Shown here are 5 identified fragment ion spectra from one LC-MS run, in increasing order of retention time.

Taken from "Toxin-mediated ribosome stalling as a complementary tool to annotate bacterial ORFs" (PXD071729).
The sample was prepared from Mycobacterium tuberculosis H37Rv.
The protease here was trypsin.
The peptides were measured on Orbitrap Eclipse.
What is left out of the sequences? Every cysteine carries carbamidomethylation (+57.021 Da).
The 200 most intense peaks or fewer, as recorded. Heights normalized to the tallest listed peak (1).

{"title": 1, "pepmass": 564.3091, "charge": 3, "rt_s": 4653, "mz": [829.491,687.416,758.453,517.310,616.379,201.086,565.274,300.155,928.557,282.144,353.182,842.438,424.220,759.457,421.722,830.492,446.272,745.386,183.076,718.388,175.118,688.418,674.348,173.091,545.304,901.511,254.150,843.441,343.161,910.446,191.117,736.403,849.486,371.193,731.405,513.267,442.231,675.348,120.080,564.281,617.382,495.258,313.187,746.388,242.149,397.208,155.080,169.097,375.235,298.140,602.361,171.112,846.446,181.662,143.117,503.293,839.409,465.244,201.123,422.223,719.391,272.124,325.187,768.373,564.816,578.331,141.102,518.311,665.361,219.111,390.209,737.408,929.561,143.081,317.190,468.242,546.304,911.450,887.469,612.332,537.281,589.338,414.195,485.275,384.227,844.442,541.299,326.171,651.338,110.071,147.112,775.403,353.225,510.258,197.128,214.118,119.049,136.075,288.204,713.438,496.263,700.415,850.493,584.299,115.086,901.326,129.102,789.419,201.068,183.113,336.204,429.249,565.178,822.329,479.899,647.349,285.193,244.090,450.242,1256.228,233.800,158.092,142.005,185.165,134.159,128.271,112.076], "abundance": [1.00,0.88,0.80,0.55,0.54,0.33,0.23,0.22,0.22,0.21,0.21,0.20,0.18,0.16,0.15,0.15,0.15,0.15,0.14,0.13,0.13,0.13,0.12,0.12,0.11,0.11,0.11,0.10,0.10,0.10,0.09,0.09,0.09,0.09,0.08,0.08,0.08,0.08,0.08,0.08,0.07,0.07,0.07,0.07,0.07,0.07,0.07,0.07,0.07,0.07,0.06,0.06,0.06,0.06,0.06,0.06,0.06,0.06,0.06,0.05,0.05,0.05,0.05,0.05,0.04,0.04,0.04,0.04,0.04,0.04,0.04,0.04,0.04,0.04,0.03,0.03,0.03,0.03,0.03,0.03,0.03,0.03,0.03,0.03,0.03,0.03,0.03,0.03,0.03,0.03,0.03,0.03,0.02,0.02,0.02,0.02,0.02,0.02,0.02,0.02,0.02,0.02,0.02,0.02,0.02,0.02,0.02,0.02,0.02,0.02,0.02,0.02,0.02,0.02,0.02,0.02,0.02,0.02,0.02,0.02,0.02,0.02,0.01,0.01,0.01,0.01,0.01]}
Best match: VVHELSALPAEVEAAR (90%)
Cleavages seen: 11 of 15; Protein match: Biotin-dependent 3-methylcrotonyl-coenzyme A carboxylase alpha1 subunit (accA2, P71538); Organism: Mycobacterium tuberculosis; Neutral mass: 1689.905 Da
Identified fragments:
842.438	y8
421.722	y8++
745.386	y7
718.388	b7-H2O
175.118	y1
674.348	y6
545.304	y5
843.441	y8 iso1
736.403	b7
849.486	b8
675.348	y6 iso1
746.388	y7 iso1
465.244	b4
422.223	y8++ iso1
719.391	b7-H2O iso1
578.331	b5
665.361	b6
737.408	b7 iso1
317.190	y3
546.304	y5 iso1
844.442	y8 iso2
110.071	imm(H)
850.493	b8 iso1
336.204	b3
647.349	b6-H2O
158.092	y1-NH3
Apparently also in the isolation window: EAVAAAVAASLR, charge 2, m/z 564.82; its peaks: b2 201.086, y2 288.204, b3 300.155, b4 371.193, y3 375.235, b5 442.231, y4 446.272, b6 513.267, y5 517.310, b7 612.332, y6 616.379, y7 687.416, y8 758.453, y9 829.491, y10 928.557

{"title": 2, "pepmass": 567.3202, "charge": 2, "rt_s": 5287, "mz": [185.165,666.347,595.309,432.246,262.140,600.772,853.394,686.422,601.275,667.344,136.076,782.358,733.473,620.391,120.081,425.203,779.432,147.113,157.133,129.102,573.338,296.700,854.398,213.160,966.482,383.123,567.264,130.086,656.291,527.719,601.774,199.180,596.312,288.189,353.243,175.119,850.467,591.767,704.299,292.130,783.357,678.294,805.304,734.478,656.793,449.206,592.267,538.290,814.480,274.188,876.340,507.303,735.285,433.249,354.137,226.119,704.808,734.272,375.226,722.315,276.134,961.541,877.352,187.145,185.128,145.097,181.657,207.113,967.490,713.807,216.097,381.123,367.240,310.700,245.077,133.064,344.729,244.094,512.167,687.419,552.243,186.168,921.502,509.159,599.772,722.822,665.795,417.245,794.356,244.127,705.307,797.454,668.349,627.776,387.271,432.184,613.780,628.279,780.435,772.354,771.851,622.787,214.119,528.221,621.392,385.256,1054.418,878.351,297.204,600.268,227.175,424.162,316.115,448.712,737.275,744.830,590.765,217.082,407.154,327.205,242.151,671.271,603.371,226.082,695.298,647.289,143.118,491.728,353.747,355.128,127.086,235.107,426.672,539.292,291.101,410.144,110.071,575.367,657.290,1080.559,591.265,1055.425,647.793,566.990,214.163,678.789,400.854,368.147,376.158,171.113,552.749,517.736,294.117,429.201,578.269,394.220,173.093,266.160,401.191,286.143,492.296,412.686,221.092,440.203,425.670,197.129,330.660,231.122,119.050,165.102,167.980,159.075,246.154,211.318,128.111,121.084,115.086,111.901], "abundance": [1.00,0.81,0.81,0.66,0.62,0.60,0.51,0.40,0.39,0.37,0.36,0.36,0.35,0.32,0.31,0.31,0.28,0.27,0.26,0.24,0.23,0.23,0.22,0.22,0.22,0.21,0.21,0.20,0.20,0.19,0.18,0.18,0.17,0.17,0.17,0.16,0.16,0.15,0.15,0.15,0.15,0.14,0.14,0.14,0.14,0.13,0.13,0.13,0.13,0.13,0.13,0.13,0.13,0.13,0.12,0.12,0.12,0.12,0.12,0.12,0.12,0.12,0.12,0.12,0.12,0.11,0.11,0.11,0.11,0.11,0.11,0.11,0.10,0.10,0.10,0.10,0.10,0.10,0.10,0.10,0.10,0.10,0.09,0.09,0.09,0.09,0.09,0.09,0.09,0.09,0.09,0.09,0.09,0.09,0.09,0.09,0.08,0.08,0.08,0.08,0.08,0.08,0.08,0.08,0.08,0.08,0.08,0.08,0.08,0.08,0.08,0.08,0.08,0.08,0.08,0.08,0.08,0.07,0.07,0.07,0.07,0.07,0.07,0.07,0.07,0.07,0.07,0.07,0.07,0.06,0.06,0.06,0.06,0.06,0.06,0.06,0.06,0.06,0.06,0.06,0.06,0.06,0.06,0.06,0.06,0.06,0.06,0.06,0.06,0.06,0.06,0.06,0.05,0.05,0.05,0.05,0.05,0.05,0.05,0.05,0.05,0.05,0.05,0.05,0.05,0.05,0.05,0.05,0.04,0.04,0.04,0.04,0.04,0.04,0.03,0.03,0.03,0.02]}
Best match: TAFQLGVLER (90%)
Cleavages seen: 6 of 9; Protein match: Acyl-CoA dehydrogenase FadE27 (fadE27, I6Y3Q0); Organism: Mycobacterium tuberculosis; Neutral mass: 1132.626 Da
Identified fragments:
686.422	y6
120.081	imm(F)
573.338	y5
175.119	y1
814.480	y7
961.541	y8
145.097	a2
417.245	y3
797.454	y7-NH3
173.093	b2
121.084	imm(F) iso1
Apparently also in the isolation window: KHQLLLLADEIYDK, charge 3, m/z 566.99; its peaks: y1 147.113, y2 262.140, b2 266.160, b3 394.220, y3 425.203, b4 507.303, y4 538.290, b5 620.391, b6 733.473, y6 782.358, y7 853.394, y8 966.482

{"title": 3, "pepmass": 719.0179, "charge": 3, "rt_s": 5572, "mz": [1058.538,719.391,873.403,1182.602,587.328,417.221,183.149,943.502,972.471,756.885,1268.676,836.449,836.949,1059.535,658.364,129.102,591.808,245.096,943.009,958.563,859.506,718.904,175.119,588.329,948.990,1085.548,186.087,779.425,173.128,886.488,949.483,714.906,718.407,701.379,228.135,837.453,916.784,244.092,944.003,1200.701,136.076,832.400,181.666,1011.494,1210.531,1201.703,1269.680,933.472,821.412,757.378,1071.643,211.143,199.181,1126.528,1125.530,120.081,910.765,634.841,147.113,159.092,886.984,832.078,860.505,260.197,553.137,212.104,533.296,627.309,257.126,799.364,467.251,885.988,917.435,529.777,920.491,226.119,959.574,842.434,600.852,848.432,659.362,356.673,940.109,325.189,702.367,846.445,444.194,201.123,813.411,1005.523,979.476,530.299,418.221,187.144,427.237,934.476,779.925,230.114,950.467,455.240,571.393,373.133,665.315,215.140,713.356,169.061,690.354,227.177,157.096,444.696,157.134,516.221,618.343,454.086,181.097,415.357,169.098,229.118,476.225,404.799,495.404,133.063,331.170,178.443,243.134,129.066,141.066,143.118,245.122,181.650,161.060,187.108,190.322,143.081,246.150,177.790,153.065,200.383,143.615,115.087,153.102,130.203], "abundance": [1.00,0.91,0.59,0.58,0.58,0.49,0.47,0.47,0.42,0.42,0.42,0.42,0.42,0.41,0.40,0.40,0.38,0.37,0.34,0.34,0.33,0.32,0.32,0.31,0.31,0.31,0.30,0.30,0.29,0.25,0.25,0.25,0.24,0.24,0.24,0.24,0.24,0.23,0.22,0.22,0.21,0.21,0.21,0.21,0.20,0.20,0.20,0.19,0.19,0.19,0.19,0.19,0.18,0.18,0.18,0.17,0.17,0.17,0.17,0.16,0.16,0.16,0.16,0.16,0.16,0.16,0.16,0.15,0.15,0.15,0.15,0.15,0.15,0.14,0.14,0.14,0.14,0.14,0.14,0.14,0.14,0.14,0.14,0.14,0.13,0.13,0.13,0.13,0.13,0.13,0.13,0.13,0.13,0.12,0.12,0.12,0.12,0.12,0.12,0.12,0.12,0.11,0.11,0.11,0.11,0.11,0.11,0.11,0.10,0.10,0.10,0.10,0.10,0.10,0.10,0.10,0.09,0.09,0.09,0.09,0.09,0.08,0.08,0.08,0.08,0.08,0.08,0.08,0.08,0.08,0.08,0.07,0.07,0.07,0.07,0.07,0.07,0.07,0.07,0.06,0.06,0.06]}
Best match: VGENGWPM[Oxidation]PLPDDLKDDLK (90%)
Cleavages seen: 7 of 18; Protein match: Probable cytosol aminopeptidase (pepA, P9WHT3); Organism: Mycobacterium tuberculosis; Neutral mass: 2154.032 Da
Identified fragments:
1058.538	y9
756.885	y13++
1268.676	y11
1059.535	y9 iso1
129.102	a2
1269.680	y11 iso1
634.841	y11++
147.113	y1
159.092	imm(W)
260.197	y2
529.777	y9++
157.096	b2
618.343	y5
Apparently also in the isolation window: ANAPLVSFDETFK, charge 2, m/z 719.86; its peaks: b2 186.087, b3 257.126, y7 873.403, y8 972.471, y9 1085.548, y10 1182.602

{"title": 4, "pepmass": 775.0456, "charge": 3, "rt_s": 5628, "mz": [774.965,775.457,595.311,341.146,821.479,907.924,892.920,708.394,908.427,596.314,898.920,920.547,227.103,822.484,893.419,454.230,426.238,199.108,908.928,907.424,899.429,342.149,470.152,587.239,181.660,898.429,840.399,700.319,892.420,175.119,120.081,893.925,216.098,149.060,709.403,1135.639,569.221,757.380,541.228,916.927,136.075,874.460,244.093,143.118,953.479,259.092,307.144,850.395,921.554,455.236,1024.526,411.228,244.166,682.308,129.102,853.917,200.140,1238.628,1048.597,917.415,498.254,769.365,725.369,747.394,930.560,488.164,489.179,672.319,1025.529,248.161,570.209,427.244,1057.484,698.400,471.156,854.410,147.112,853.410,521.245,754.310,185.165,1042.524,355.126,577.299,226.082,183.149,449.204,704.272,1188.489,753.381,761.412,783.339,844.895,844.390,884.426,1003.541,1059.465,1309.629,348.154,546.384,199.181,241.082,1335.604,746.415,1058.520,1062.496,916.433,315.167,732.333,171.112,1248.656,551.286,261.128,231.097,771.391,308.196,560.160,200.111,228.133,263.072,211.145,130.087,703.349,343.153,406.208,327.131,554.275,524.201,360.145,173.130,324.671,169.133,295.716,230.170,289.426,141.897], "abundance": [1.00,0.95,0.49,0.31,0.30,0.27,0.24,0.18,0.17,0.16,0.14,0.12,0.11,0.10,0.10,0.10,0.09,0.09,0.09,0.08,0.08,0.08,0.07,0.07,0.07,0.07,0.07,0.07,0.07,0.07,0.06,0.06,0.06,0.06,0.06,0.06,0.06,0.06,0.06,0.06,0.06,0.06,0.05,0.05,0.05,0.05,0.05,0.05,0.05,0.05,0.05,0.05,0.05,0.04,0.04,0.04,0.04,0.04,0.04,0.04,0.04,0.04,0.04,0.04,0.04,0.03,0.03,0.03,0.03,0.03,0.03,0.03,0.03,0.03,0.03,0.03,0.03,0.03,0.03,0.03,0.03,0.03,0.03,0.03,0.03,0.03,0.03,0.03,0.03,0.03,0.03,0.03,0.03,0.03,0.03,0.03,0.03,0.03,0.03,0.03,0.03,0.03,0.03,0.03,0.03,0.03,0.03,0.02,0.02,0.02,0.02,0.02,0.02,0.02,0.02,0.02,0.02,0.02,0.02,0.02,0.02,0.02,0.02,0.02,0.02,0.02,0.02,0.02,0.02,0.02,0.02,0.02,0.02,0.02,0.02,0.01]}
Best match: ENEDVITEEESQVLLPSYTK (99%)
Cleavages seen: 15 of 19; Protein match: ESX-5 secretion system protein EccA5 (eccA5, P9WPI1); Organism: Mycobacterium tuberculosis; Neutral mass: 2322.115 Da
Identified fragments:
595.311	y5
821.479	y7
708.394	y6
596.314	y5 iso1
920.547	y8
822.484	y7 iso1
470.152	b4-H2O
587.239	b5
700.319	b6
216.098	a2
709.403	y6 iso1
1135.639	y10
569.221	b5-H2O
136.075	imm(Y)
244.093	b2
921.554	y8 iso1
411.228	y3
682.308	b6-H2O
129.102	y1-H2O
1048.597	y9
498.254	y4
769.365	precursor-NH3+++
488.164	b4
672.319	a6
248.161	y2
570.209	b5-NH3
471.156	b4-H2O iso1
147.112	y1
355.126	b3-H2O
577.299	y5-H2O
226.082	b2-H2O
449.204	internal-PSYT
1188.489	b10
753.381	y13-NH3++
1059.465	b9
348.154	internal-PSY
315.167	internal-SQV
130.087	y1-NH3

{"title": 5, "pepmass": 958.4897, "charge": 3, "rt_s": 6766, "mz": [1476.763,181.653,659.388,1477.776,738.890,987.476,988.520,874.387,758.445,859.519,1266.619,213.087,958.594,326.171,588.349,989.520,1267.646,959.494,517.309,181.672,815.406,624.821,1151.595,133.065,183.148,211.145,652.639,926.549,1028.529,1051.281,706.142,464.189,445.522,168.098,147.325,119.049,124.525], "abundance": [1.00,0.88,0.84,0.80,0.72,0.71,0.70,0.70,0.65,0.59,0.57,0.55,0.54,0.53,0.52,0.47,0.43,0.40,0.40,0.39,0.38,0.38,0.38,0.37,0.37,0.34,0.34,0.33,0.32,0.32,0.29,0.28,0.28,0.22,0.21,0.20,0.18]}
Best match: ELVAAM[Oxidation]NELPDVVPLDYETVAAAVTAR (90%)
Cleavages seen: 10 of 26; Protein match: KsdD-like steroid dehydrogenase Rv0785 (Rv0785, P71838); Organism: Mycobacterium tuberculosis; Neutral mass: 2872.447 Da
Identified fragments:
1476.763	y14
659.388	y7
1477.776	y14 iso1
738.890	y14++
987.476	b9
988.520	y10
874.387	b8
758.445	y8
1266.619	y12
213.087	internal-PD
326.171	internal-LPD
588.349	y6
989.520	y10 iso1
517.309	y5
624.821	y12-H2O++
1151.595	y11
183.148	internal-LP-CO
211.145	internal-LP